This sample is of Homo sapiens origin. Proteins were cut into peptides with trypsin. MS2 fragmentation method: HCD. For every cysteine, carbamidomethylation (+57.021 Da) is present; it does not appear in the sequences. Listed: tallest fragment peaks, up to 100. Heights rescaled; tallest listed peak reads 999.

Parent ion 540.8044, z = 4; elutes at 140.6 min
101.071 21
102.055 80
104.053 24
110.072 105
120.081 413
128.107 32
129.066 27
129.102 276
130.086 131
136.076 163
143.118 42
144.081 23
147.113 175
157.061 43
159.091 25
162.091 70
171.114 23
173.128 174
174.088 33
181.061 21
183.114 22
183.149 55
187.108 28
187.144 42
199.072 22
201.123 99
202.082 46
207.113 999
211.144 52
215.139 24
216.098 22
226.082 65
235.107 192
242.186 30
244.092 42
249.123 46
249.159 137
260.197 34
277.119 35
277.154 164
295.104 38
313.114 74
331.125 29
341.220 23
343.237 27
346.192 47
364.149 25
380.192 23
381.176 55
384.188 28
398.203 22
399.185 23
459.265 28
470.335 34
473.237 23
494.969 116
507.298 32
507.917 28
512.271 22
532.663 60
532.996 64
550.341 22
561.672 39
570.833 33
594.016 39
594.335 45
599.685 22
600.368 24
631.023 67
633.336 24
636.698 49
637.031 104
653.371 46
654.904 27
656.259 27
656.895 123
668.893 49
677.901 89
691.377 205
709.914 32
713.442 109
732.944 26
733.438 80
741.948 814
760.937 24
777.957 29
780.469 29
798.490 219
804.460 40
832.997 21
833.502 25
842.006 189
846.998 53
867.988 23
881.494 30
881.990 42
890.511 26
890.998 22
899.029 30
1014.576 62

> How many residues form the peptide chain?
Residue count: 19.

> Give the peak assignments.
147.113: y1, 343.237: y3, 550.341: y9++, 656.895: y11++, 713.442: y12++, 741.948: y13++, 494.969: y13+++, 798.490: y14++, 532.663: y14+++, 842.006: y15++, 561.672: y15+++, 899.029: y16++, 599.685: y16+++, 235.107: b2, 364.149: b3, 129.102: y1-H2O, 130.086: y1-NH3, 732.944: y13-H2O++, 733.438: y13-NH3++, 832.997: y15-H2O++, 890.511: y16-NH3++, 207.113: a2, 143.118: int LG-CO, 171.114: int LG, 173.128: int SL-CO, 174.088: int NS-CO, 183.114: int SL-H2O, 183.149: int LP-CO, 201.123: int SL, 202.082: int NS, 211.144: int LP, 216.098: int EN-CO, 226.082: int EN-H2O, 244.092: int EN, 249.123: int FE-CO, 277.119: int FE, 313.114: int ENS-H2O, 331.125: int ENS, 102.055: imm E, 120.081: imm F, 532.996: y14+++ 13C, 833.502: y15-H2O++ 13C

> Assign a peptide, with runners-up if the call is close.
SFENSLGINVPRSRFLPVK
Match confidence: 0.99